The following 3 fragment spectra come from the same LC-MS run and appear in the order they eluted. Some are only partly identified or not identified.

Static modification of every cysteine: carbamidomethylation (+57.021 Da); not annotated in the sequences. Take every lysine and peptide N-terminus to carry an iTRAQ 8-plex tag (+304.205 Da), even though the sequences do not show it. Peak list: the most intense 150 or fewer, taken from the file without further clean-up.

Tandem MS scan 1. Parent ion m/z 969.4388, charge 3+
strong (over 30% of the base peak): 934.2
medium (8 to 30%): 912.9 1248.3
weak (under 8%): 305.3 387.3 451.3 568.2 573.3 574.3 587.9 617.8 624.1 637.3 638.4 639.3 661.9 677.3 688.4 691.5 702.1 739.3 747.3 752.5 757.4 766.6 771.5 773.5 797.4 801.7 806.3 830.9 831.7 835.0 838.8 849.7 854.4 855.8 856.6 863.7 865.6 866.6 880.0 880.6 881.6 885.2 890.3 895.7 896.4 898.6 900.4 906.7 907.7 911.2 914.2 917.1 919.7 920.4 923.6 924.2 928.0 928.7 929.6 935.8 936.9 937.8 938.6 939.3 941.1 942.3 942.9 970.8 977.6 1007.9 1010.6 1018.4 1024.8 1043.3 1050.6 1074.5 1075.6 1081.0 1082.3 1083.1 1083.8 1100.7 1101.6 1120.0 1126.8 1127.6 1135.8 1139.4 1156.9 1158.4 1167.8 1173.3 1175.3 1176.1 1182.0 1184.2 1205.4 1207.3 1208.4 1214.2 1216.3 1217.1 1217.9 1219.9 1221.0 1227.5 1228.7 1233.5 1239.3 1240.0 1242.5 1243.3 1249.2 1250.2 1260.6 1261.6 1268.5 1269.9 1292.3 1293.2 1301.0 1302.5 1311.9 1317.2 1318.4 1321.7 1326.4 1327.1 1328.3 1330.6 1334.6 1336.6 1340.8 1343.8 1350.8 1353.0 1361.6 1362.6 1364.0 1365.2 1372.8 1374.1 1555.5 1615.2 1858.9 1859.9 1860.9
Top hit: none found

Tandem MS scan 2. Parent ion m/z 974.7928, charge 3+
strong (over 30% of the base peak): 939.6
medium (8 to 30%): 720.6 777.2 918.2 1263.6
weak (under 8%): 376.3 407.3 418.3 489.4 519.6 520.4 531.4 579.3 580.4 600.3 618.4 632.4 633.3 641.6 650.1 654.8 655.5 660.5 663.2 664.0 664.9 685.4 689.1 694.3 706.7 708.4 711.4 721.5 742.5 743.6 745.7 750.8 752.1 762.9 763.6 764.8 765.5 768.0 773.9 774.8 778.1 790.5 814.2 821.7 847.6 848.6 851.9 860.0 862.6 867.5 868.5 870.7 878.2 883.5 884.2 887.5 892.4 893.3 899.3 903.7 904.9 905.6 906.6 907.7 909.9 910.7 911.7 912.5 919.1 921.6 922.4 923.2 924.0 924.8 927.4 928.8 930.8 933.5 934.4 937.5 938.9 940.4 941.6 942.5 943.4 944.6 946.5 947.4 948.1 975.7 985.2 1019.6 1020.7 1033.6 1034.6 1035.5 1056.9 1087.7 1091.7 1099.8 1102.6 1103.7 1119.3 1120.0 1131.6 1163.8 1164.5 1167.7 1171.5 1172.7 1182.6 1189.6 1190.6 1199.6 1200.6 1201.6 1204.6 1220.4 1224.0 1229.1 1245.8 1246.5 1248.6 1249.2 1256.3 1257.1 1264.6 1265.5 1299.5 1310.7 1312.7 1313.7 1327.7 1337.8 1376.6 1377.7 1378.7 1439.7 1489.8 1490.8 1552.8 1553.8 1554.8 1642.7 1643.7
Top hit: no confident match

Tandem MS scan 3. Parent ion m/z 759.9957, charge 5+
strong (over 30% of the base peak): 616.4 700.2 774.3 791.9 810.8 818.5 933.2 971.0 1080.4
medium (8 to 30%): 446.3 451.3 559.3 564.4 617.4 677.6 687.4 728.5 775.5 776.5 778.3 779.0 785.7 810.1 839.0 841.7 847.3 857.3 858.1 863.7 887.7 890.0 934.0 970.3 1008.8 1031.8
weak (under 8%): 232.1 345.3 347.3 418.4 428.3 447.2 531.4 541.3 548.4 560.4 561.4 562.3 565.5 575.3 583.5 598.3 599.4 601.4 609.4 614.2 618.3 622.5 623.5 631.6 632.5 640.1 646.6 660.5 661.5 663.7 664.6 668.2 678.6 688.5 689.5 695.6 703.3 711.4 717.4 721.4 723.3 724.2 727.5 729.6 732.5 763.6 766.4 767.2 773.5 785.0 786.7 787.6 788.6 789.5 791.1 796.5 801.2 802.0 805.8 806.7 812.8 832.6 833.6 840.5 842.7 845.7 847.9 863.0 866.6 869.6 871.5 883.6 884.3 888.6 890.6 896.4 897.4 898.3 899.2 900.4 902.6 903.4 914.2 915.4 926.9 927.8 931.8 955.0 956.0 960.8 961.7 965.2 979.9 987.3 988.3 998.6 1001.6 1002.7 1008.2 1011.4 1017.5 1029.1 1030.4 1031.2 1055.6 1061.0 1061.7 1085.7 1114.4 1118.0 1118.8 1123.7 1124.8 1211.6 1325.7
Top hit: no confident match

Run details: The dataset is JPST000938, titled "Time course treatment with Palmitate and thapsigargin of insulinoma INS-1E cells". The material is from Rattus rattus. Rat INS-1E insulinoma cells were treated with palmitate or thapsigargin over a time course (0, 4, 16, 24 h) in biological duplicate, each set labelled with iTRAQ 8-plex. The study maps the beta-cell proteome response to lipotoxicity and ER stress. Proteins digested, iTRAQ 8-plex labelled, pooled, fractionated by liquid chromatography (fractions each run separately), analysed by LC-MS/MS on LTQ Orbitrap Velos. Experimental condition: material: INS-1E insulinoma cells; strain: INS-1E. The proteins underwent trypsin digestion. Fragment spectra were generated by CID and measured on LTQ Orbitrap Velos. The fragment scans are low resolution (about ±0.5 m/z).